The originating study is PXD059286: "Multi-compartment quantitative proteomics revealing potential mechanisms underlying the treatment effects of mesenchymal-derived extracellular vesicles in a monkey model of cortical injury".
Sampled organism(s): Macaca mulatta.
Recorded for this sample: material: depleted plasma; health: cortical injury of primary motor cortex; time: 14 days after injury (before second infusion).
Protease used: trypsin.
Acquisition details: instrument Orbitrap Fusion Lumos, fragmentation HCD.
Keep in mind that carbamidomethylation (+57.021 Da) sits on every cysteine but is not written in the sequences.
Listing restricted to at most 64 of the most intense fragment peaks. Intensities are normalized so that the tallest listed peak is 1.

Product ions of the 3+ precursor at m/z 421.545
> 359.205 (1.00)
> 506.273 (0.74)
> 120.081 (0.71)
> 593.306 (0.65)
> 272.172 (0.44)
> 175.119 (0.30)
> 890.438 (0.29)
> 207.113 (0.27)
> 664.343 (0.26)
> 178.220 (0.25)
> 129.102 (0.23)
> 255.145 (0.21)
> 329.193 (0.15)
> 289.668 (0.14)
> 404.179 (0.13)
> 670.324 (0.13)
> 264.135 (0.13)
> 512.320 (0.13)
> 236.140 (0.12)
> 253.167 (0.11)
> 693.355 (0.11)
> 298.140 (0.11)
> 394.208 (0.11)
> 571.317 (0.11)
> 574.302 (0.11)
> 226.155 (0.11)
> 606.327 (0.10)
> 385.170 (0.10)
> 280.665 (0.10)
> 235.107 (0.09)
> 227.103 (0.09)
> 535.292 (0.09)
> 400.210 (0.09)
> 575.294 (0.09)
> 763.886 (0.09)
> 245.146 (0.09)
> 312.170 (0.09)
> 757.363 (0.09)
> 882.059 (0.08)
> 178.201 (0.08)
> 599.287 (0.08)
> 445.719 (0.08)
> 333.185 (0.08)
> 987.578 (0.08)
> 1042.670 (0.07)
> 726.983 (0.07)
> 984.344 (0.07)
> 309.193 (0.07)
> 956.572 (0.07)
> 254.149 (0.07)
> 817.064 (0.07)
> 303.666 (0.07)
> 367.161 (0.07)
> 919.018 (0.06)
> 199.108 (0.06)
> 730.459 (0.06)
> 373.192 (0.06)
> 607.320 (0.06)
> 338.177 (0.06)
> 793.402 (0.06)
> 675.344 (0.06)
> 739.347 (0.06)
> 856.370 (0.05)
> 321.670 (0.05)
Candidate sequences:
1. M[Oxidation]PKPEASFSPR [99%]
Interpreted peaks: 120.081 (immonium F), 175.119 (y1), 199.108 (int PE-CO), 207.113 (int SF-CO), 226.155 (int PK), 227.103 (int PE), 235.107 (int SF), 255.145 (y2-NH3), 272.172 (y2), 298.140 (int PEA), 309.193 (b3-CH4SO), 359.205 (y3), 373.192 (b3), 385.170 (int PEAS), 400.210 (prec-CH4SO+++), 445.719 (y8++), 506.273 (y4), 535.292 (b5-CH4SO), 575.294 (y5-H2O), 593.306 (y5), 599.287 (b5), 606.327 (b6-CH4SO), 664.343 (y6), 670.324 (b6), 693.355 (b7-CH4SO), 739.347 (b7-H2O), 757.363 (b7), 890.438 (y8)